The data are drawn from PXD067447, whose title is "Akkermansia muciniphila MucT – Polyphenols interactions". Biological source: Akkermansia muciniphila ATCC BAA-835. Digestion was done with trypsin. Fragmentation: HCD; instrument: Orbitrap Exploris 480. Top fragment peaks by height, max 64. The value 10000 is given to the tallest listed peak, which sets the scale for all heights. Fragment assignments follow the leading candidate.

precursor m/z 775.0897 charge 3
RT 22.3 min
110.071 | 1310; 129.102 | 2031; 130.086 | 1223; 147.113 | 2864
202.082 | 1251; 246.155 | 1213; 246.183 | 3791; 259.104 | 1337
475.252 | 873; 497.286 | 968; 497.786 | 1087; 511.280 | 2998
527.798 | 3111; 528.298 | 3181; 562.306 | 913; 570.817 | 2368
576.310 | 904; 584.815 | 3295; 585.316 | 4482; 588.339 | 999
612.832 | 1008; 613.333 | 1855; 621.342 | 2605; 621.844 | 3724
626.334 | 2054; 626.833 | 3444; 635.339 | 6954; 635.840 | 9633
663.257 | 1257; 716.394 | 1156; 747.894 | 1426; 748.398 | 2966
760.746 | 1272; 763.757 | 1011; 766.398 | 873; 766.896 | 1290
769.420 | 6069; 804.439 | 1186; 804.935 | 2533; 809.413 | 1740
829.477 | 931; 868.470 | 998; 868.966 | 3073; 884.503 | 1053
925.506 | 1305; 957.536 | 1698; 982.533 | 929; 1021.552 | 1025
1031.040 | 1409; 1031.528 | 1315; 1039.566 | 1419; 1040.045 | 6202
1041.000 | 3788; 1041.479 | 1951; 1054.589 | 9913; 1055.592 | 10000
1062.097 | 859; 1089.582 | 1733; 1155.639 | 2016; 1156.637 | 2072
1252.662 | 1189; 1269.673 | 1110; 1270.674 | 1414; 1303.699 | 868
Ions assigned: 147.113 y1, 246.183 y2, 475.252 y4, 588.339 y5, 716.394 y6, 829.477 y7, 957.536 y9, 1054.589 y10, 527.798 y10++, 1155.639 y11, 202.082 b2, 259.104 b3, 884.503 b8, 1021.552 b9, 511.280 b9++, 584.815 b10++, 1269.673 b11, 635.339 b11++, 747.894 b14++, 804.439 b15++, 868.470 b16++, 129.102 y1-H2O, 130.086 y1-NH3, 626.334 b11-H2O++, 1031.040 b19-NH3++, 769.420 p-NH3+++, 110.071 H immonium, 528.298 y10++ iso1, 585.316 b10++ iso1, 635.840 b11++ iso1, 1055.592 y10 iso1, 1156.637 y11 iso1, 1270.674 b11 iso1
Assignment: SNGVLRKEHFTPGAIQLNDVK (almost certain)
Molecular formula: C102H167N31O31
Monoisotopic mass: 2322.2444 Da
Precursor mass error: +1.2 ppm
Explained intensity: 62%
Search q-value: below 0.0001
Organism: Akkermansia muciniphila
Measured neutral mass: 2322.247 Da
Order taken from the database: S1-N2, V4-E8, G13-A14, N18-D19